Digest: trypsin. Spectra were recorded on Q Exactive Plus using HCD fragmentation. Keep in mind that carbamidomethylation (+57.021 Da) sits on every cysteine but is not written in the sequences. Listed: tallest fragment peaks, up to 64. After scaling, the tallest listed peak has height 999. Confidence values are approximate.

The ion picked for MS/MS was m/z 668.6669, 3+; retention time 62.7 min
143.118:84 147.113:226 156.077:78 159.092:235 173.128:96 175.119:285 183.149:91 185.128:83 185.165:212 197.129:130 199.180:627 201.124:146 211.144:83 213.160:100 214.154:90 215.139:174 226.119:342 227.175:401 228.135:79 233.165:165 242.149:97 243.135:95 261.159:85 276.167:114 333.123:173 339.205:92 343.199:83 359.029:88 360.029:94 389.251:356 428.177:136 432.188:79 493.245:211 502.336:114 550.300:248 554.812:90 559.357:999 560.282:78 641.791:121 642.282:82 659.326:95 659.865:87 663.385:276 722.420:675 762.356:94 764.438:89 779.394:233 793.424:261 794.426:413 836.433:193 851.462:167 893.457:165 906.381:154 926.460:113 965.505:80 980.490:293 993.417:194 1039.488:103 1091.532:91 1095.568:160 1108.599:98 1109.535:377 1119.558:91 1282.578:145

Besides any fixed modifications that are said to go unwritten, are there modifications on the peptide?
No modifications to list.

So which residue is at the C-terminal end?
Arginine [R].

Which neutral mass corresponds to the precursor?
2002.979 Da. Working: subtract the proton mass 1.00728 from the m/z, then multiply by 3.

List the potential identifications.
LVEHAITCDNEYGILTR (very strong)

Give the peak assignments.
[(175.119, "y1"), (185.165, "a2"), (213.160, "b2"), (276.167, "y2"), (389.251, "y3"), (502.336, "y4"), (550.300, "b5"), (559.357, "y5"), (641.791, "b11^2"), (663.385, "b6"), (722.420, "y6"), (851.462, "y7"), (965.505, "y8"), (1039.488, "b9"), (1282.578, "b11")]

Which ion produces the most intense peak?
Peak at m/z 559.357, assigned y5: the last 5 residues (GILTR), charge 1+.

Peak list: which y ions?
y1, y2, y3, y4, y5, y6, y7 and y8.

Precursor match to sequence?
From the calculated m/z, 668.6667, an error of +0.3 ppm follows.

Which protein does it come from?
Helicase (GL50803_0017146, A8B488, Giardia intestinalis), residues 1023 to 1039.